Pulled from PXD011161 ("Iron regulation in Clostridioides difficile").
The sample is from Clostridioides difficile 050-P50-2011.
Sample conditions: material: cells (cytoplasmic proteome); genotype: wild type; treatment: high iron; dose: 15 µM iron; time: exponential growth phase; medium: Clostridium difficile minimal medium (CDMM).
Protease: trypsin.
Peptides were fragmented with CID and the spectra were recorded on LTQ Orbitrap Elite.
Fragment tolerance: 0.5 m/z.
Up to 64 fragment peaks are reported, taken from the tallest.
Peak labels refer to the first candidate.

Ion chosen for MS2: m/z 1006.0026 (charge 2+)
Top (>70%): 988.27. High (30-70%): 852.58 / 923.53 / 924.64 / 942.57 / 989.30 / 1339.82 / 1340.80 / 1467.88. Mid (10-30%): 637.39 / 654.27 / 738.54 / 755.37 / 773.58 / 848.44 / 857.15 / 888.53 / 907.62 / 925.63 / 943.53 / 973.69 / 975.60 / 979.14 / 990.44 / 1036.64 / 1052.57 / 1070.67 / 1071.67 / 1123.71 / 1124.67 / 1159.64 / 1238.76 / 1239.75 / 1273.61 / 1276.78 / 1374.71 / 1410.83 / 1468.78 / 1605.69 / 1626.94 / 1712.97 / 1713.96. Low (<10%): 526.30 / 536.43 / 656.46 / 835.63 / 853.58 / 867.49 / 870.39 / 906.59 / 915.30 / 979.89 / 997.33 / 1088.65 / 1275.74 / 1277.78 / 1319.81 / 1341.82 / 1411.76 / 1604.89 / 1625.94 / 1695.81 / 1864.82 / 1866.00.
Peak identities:
y4	536.43
y5 +T	637.39
y6 +T	738.54
y7 +N	852.58
y8 +A	923.53
y9 +I	1036.64
y10 +S	1123.71
y11 +D	1238.76
y12 +T	1339.82
y13 +A	1410.83
y14 +G	1467.88
y16 +GT	1625.94
y17 +S	1712.97
y17^2	857.15
b10	773.58
b11 +D	888.53
b12 +S	975.60
b13 +I	1088.65
b14 +A	1159.64
b15 +N	1273.61
b16 +T	1374.71
b20	1864.82
y7-17	835.63
y17-17	1695.81
b7-18	526.30
b11-18	870.39
b13-18	1070.67
b18-18	1604.89
y8-17 or y18^2	906.59
p-18^2	997.33
y7 M+1	853.58
b13-18 M+1	1071.67
y11 M+1	1239.75
y12 M+1	1340.80
y13 M+1	1411.76
y14 M+1	1468.78
y17 M+1	1713.96
Call: AGAVSGTGATDSIANTTFEIK
Probability: 99%
Precursor neutral mass: 2009.991 Da
Order taken from the database: A1-V4, G6-T7, F18-I20